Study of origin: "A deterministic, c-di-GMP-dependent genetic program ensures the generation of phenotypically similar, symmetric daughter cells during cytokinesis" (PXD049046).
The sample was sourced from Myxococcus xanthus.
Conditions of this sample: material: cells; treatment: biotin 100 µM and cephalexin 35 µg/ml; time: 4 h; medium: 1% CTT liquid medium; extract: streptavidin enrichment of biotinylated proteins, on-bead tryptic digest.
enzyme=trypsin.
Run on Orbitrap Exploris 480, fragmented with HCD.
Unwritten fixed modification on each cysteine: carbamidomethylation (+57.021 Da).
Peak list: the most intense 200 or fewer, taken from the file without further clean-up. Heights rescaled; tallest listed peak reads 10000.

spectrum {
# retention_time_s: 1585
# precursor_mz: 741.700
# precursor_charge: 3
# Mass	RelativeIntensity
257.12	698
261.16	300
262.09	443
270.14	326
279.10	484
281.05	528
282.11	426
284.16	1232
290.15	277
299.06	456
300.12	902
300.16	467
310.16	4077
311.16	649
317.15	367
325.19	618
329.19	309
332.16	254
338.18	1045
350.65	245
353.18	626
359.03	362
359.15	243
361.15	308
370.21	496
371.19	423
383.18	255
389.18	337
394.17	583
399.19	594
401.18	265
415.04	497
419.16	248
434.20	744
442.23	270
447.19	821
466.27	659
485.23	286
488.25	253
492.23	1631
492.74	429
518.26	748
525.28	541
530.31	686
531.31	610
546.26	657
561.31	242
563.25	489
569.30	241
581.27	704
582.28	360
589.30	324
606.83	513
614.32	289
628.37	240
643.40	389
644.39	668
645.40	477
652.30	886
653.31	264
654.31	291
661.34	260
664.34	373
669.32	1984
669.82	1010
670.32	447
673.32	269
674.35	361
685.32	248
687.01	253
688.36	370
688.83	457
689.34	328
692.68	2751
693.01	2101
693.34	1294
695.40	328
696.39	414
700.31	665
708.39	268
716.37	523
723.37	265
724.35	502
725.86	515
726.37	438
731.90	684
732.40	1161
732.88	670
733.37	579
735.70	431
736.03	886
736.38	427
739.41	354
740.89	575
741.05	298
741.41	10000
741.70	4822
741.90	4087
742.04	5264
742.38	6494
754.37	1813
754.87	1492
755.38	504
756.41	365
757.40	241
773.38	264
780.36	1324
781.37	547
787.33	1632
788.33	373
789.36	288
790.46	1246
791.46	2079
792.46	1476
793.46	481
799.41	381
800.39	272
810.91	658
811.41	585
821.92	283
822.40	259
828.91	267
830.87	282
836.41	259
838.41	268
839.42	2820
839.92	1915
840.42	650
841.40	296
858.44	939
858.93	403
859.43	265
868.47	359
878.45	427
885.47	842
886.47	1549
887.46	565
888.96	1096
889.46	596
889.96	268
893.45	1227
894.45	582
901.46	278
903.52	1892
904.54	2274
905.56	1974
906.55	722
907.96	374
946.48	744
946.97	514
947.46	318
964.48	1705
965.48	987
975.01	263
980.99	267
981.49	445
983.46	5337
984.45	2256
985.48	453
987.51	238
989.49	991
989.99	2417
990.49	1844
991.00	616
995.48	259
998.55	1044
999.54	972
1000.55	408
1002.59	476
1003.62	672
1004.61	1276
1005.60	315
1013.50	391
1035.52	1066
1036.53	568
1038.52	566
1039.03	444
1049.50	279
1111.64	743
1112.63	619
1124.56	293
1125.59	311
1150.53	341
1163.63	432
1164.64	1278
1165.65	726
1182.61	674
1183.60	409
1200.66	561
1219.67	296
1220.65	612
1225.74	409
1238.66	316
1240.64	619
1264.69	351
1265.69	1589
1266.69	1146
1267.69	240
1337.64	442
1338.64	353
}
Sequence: FPSDVGLGIK(bio)PVSHEGSDR
ID confidence: 90%
Modified residues: biotinylation on K10
Intensity explained: 42%
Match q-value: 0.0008
Precursor neutral mass: 2222.078 Da
Residues whose order the peaks leave open: P11-V12, G16-S17, D18-R19
Identified fragments: internal PSD-H2O = 282.11, internal PVS = 284.16, y(2) = 290.15, internal PSD = 300.12, b(3) = 332.16, y(6)^2+ = 350.65, internal SDVG = 359.15, y(7)^2+ = 394.17, internal PSDV = 399.19, y(4) = 434.20, b(4) = 447.19, y(9)^2+ = 492.23, y(9)^2+ isotope = 492.74, a(5) = 518.26, b(5) = 546.26, y(5) = 563.25, y(10)^2+ = 669.32, y(10)^2+ isotope = 669.82, y(10)^2+ 2nd isotope = 670.32, y(18)^3+ = 692.68, y(18)^3+ isotope = 693.01, y(18)^3+ 2nd isotope = 693.34, y(6) = 700.31, b(7) = 716.37, y(11)^2+ = 725.86, y(11)^2+ isotope = 726.37, prec-H2O^3+ = 735.70, prec-NH3^3+ = 736.03, prec^3+ = 741.70, prec^3+ isotope = 742.04, prec^3+ 2nd isotope = 742.38, y(12)^2+ = 754.37, y(12)^2+ isotope = 754.87, b(8) = 773.38, y(7) = 787.33, y(7) isotope = 788.33, y(13)^2+ = 810.91, b(14)-H2O^2+ = 821.92, y(14)^2+ = 839.42, y(14)^2+ isotope = 839.92, y(14)^2+ 2nd isotope = 840.42, b(9)-H2O = 868.47, b(9) = 886.47, y(15)^2+ = 888.96, y(15)^2+ isotope = 889.46, y(15)^2+ 2nd isotope = 889.96, y(16)^2+ = 946.48, y(17)-H2O^2+ = 980.99, y(17)-NH3^2+ = 981.49, y(9) = 983.46, y(9) isotope = 984.45, y(17)^2+ = 989.99, y(17)^2+ isotope = 990.49, y(18)^2+ = 1038.52, y(18)^2+ isotope = 1039.03, b(10) = 1240.64, y(10) = 1337.64, y(10) isotope = 1338.64